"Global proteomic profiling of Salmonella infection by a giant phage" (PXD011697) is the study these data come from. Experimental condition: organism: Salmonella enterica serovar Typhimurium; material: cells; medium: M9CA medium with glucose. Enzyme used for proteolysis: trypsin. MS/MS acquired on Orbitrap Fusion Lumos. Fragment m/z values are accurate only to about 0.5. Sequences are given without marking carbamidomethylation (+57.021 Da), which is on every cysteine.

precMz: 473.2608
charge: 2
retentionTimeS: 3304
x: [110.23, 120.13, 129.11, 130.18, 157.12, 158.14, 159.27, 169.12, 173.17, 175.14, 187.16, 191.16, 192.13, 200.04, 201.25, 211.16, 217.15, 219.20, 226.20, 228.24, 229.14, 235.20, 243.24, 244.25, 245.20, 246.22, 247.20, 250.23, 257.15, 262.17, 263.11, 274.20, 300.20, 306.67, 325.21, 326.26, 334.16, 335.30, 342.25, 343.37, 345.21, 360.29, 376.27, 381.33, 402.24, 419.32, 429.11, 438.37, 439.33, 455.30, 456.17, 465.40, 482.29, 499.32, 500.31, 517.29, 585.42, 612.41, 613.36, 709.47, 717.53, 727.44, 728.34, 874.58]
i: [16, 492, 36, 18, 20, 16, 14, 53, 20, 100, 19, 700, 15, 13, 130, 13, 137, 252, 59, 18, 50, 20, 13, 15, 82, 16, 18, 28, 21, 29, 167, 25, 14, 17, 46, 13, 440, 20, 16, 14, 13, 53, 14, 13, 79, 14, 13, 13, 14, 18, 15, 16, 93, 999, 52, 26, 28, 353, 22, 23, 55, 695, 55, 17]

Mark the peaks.
175.14 y1 +R, 274.20 y2 +V, 402.24 y3 +Q, 499.32 y4 +P, 250.23 y4²⁺, 612.41 y5 +L, 727.44 y6 +D, 219.20 b2 +AF, 334.16 b3 +D, 157.12 y1-H2O, 257.15 y2-NH3, 482.29 y4-NH3, 709.47 y6-H2O, 201.25 b2-H2O, 191.16 a2, 120.13 Imm-F, 500.31 y4 iso1, 613.36 y5 iso1, 728.34 y6 iso1

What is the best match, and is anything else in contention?
AFDLPQVR (confidence 0.99)

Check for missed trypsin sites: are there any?
Missed cleavages: none.

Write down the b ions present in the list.
b2 and b3.

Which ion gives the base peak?
That peak, m/z 499.32, is y4: the last 4 residues (PQVR), charge 1+.